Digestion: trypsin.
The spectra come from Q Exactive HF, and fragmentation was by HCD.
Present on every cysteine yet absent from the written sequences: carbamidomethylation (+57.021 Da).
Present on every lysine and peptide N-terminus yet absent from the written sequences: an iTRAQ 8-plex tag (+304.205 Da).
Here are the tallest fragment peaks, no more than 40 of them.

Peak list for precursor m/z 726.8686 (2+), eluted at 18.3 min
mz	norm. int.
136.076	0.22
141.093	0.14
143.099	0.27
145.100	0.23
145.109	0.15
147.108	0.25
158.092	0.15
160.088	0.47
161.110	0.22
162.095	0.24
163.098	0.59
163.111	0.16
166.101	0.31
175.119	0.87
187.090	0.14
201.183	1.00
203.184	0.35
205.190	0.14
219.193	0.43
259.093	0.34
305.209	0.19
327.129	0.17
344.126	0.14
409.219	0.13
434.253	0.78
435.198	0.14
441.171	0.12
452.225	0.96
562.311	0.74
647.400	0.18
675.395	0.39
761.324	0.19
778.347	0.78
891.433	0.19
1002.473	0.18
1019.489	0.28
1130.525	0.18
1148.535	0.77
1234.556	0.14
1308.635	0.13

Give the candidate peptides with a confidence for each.
EQLPNDNYR
Probability correct: 0.99

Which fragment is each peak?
{"136.08": "immonium Y", "158.09": "y1-NH3", "175.12": "y1", "327.13": "internal-PND", "434.25": "b1", "435.20": "y3-NH3", "441.17": "internal-PNDN", "452.23": "y3", "562.31": "b2", "647.40": "a3", "675.40": "b3", "761.32": "y6-NH3", "778.35": "y6", "891.43": "y7", "1019.49": "y8"}

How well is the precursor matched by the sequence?
Computed m/z 726.8729, giving -5.9 ppm error.